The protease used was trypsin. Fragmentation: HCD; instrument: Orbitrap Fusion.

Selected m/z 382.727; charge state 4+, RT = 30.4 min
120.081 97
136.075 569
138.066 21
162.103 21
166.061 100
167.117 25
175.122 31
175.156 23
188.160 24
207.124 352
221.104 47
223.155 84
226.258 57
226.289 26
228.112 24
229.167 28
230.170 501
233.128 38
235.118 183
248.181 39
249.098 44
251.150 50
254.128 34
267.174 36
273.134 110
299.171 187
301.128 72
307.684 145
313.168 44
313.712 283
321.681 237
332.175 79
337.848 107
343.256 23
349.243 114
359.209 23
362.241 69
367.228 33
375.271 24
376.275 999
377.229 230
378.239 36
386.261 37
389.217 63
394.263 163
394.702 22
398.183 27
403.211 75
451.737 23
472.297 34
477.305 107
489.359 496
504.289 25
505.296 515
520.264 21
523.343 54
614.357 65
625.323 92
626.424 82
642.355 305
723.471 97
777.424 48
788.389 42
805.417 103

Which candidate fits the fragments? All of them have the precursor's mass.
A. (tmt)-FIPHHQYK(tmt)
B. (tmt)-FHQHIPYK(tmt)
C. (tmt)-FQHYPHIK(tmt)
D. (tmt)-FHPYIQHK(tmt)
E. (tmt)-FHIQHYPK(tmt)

C - (tmt)-FQHYPHIK(tmt). Ion matches (b and y): 1 for A, 3 for B, 12 for C, 1 for D and 1 for E.

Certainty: 0.99
Peak assignments: imm F 120.081; imm Y 136.075; PH-CO internal 207.124; HI-CO internal 223.155; tag ion 230.170; PH internal 235.118; HI internal 251.150; HY-CO internal 273.134; HY internal 301.128; b3-NH3^2 313.168; y3^2 313.712; b3^2 321.681; a1 349.243; y4^2 362.241; y1 376.275; b4-NH3^2 394.702; HYP internal 398.183; b4^2 403.211; b5^2 451.737; a2 477.305; y2 489.359; b2 505.296; b6^2 520.264; a3 614.357; b3-NH3 625.323; b3 642.355; y4 723.471; a4 777.424; b4-NH3 788.389; b4 805.417